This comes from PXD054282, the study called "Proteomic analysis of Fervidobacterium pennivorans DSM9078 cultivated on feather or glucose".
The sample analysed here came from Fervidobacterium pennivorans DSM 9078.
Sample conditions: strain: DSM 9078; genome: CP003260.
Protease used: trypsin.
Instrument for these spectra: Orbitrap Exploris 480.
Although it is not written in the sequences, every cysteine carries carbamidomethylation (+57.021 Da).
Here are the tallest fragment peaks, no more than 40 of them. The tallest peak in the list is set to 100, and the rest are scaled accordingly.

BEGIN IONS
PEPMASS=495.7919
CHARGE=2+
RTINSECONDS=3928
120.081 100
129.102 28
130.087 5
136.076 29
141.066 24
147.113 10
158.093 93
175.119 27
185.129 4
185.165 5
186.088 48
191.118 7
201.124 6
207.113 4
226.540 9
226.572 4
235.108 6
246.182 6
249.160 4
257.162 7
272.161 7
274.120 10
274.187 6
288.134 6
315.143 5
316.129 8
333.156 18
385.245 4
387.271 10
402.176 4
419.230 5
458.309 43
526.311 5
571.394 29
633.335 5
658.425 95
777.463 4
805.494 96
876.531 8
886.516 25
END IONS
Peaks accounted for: 120.081 (immonium F); 158.093 (a2); 175.119 (y1); 185.129 (int. IA); 186.088 (b2); 201.124 (int. SI); 207.113 (int. FS-28); 235.108 (int. FS); 257.162 (y2-17); 272.161 (int. SIA); 274.187 (y2); 315.143 (b3-18); 316.129 (b3-17); 333.156 (b3); 385.245 (int. SIAI); 387.271 (y3); 402.176 (b4-18); 419.230 (int. AFSI); 458.309 (y4); 571.394 (y5); 658.425 (y6); 805.494 (y7); 876.531 (y8)
Candidates:
1. NAFSIAIVR (0.99)
PTMs: none | Molecular formula: C45H75N13O12 | Calculated monoisotopic mass: 989.5658 Da | Precursor error: +3.5 ppm | Explained intensity: 77% | Bonds covered: 8 of 8 | Protein: CRISPR-associated protein, Cmr2 family (Ferpe_1536, H9UDL1) | Location: 697-705 | Protein's organism: Fervidobacterium pennivorans | Precursor neutral mass: 989.569 Da